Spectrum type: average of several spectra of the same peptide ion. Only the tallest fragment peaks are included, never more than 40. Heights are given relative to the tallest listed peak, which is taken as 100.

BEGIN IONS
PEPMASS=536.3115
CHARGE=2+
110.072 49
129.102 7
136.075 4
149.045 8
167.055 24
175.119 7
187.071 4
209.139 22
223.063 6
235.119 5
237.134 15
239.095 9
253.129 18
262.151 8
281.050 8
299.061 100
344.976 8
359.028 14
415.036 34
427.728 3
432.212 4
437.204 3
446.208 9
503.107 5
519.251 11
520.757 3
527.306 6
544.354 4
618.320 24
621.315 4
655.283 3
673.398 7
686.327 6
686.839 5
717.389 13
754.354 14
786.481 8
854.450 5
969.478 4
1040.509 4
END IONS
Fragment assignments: 175.119 y1 +R; 544.354 y4 +QLK; 673.398 y5 +E; 786.481 y6 +L; 187.071 b2 +EG; 527.306 prec-H2O 2+
Suggested sequence: EGVLEQLKR
Reliability: good
PTMs: none
Formula: C46H82N14O15
Monoisotopic mass: 1070.6084 Da
Explained intensity: 7%
Bond coverage: 5 of 8
Residues whose order the peaks leave open: E1-G2, Q6-K8

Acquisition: The sample was sourced from Escherichia coli. Acquired with HCD fragmentation.